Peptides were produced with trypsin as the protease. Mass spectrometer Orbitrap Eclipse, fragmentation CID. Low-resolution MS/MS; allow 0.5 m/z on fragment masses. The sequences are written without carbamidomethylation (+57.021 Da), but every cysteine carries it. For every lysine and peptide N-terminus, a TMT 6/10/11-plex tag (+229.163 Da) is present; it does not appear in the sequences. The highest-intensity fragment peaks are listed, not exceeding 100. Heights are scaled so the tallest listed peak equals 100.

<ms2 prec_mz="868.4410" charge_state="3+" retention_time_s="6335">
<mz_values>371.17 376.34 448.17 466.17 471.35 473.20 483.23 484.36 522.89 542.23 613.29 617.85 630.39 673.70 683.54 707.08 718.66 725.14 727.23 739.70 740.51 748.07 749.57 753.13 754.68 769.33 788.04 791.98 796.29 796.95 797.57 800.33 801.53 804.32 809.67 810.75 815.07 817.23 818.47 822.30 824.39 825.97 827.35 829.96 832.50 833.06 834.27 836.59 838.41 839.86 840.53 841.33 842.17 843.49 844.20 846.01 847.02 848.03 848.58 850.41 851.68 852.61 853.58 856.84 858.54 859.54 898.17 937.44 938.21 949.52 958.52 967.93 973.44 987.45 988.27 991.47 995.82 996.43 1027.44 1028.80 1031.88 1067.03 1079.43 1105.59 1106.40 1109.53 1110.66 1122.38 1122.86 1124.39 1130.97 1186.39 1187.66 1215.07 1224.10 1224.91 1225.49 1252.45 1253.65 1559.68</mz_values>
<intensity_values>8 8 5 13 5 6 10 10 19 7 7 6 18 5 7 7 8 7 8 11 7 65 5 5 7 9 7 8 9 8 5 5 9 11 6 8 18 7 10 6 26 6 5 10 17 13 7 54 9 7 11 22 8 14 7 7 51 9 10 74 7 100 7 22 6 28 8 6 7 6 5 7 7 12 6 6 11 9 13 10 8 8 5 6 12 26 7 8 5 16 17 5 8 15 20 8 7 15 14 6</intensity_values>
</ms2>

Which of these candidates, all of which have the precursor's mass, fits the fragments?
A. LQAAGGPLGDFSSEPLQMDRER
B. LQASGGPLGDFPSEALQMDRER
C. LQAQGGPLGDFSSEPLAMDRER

A (LQAAGGPLGDFSSEPLQMDRER).

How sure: 0.99
Peak identities: 471.35 [b2]; 522.89 [y8^2]; 542.23 [b3]; 613.29 [b4]; 748.07 [y12^2]; 824.39 [b7]; 937.44 [b8]; 949.52 [b17^2]; 995.82 [y18^2]; 1027.44 [y8-17]; 1031.88 [y19^2]; 1067.03 [y20^2]; 1109.53 [b10]; 1110.66 [b10 M+1]; 1130.97 [y21^2]; 1215.07 [b21^2]; 1559.68 [b14]